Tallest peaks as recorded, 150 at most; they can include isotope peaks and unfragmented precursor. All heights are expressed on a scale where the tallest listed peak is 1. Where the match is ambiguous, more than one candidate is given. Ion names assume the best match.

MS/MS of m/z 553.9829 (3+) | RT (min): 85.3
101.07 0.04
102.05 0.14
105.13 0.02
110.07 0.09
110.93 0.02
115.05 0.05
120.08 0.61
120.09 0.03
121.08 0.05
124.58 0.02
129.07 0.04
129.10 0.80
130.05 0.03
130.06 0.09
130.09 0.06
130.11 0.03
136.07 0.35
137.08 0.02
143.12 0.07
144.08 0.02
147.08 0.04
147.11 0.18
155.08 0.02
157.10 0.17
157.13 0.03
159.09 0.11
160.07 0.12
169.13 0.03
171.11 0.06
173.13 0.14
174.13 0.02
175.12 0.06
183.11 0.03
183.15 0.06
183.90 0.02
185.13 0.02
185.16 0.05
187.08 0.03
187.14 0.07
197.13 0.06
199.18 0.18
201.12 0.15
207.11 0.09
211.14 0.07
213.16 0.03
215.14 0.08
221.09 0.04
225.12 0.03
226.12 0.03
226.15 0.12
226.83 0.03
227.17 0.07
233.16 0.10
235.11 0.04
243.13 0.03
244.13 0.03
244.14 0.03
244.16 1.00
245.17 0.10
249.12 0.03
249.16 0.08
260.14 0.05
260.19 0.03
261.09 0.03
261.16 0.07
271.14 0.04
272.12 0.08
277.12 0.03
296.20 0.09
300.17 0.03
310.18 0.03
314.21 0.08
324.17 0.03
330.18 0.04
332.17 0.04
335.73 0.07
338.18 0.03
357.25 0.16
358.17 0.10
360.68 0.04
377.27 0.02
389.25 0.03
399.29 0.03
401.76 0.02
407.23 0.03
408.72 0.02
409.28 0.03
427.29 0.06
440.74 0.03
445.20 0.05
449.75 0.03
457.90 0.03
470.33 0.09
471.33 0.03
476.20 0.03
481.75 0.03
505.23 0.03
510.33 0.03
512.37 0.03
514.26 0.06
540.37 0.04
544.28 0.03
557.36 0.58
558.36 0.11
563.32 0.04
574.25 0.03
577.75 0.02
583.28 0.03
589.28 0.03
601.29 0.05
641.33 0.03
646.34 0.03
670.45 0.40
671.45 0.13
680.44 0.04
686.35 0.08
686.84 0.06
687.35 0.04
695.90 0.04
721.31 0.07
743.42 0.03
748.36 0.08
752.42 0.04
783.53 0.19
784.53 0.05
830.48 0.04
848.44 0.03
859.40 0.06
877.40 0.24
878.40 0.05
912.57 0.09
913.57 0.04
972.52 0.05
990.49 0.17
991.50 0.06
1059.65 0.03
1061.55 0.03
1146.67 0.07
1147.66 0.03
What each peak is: y1 = 147.11, y2 = 244.16, y3 = 357.25, y4 = 470.33, y5 = 557.36, y6 = 670.45, y6++ = 335.73, y7 = 783.53, y8 = 912.57, y9 = 1059.65, y10 = 1146.67, y12++ = 752.42, b2 = 157.10, b3 = 272.12, b4 = 514.26, b5 = 601.29, b6 = 748.36, b7 = 877.40, b8 = 990.49, y1-NH3 = 130.09, y2-H2O = 226.15, y12-H2O++ = 743.42, b4-NH3++ = 249.12, b5-H2O = 583.28, b7-H2O = 859.40, a2 = 129.10, a3 = 244.13, int. LS-CO = 173.13, int. LS-H2O = 183.11, int. LP-CO = 183.15, int. LL-CO = 199.18, int. LS = 201.12, int. SF-CO = 207.11, int. LP = 211.14, int. EL-CO = 215.14, int. EL-H2O = 225.12, int. LL = 227.17, int. SF = 235.11, int. EL = 243.13, int. FE = 277.12, int. LLS-H2O = 296.20, int. LLS = 314.21, int. K[+114.0429]S = 330.18, int. DK[+114.0429] = 358.17, int. LLSL = 427.29, int. DK[+114.0429]S = 445.20, imm(E) = 102.05, imm(F) = 120.08, imm(F) isotope = 121.08, int. LS-CO isotope = 174.13, y2 isotope = 245.17, y4 isotope = 471.33, y5 isotope = 558.36, y6 isotope = 671.45, y7 isotope = 784.53, b7 isotope = 878.40, y8 isotope = 913.57, b8 isotope = 991.50
Sequence: GVDK[+114.0429]SFELLSLLPK (prob. 0.99)
Theoretical neutral mass: 1658.9243 Da; Precursor error: +1.5 ppm; Matched intensity: 68%; Observed mass: 1658.927 Da; Order taken from the database: G1-V2

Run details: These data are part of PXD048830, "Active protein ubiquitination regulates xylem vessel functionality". Sample organism: Arabidopsis thaliana. Arabidopsis seedlings carrying inducible VND7-VP16-GR, vector control, and seiv6 or seiv9 suppressor mutants were treated with dexamethasone or DMSO for 6 h. Ubiquitinated peptides were enriched and profiled to see how VND7 induction changes ubiquitination and how seiv mutations disturb it. The sample: material: seedling; treatment: dexamethasone (DEX); dose: 10 uM; time: 6 h; medium: Murashige and Skoog medium; extract: ubiquitin remnant (K-ε-GG) peptide immunoprecipitation. The protease here was trypsin. The spectra come from Q Exactive Plus, and fragmentation was by HCD.